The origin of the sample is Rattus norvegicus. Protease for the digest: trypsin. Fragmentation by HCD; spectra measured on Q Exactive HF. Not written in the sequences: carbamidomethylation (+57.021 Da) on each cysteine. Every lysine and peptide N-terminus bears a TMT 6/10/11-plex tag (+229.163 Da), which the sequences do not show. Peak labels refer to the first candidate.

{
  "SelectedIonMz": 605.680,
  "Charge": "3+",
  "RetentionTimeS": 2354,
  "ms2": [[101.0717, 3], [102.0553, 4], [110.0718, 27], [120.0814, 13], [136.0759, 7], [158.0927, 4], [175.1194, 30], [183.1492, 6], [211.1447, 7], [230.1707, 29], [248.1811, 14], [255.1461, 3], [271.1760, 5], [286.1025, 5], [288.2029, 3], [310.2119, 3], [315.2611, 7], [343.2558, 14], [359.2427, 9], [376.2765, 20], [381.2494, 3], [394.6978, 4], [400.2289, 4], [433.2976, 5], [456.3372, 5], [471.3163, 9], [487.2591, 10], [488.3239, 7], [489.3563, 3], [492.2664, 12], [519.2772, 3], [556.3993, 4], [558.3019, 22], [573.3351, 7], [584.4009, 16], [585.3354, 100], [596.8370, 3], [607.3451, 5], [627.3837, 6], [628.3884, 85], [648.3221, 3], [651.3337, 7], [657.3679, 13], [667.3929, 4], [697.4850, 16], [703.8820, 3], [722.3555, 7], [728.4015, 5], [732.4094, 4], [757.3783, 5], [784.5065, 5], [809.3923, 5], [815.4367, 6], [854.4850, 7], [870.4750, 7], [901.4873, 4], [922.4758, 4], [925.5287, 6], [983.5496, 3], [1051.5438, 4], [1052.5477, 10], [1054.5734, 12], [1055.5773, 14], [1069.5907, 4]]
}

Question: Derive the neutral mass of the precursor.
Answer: Evaluating 3 × (m/z − 1.00728) gives 1814.018 Da.

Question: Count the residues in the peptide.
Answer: 15 amino acid residues.

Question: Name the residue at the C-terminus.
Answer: Arginine, symbol R.

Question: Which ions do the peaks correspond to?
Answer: y1 +R = 175.1194 | y3 +PQ = 400.2289 | y4 +S = 487.2591 | y5 +A = 558.3019 | y6 +V = 657.3679 | y7 +A = 728.4015 | y8 +S = 815.4367 | b1 +I = 343.2558 | b2 +Q = 471.3163 | b3 +I = 584.4009 | b4 +I = 697.4850 | b5 +S = 784.5065 | y1-NH3 = 158.0927 | b7-NH3 = 983.5496 | b8-H2O = 1069.5907 | a1 = 315.2611 | a3 = 556.3993 | immonium Q = 101.0717 | intact tag = 230.1707

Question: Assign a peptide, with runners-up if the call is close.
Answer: IQIISTDSAVASPQR [very strong, 99%]

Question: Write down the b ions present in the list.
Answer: b1, b2, b3, b4 and b5.

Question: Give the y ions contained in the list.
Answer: y1, y3, y4, y5, y6, y7 and y8.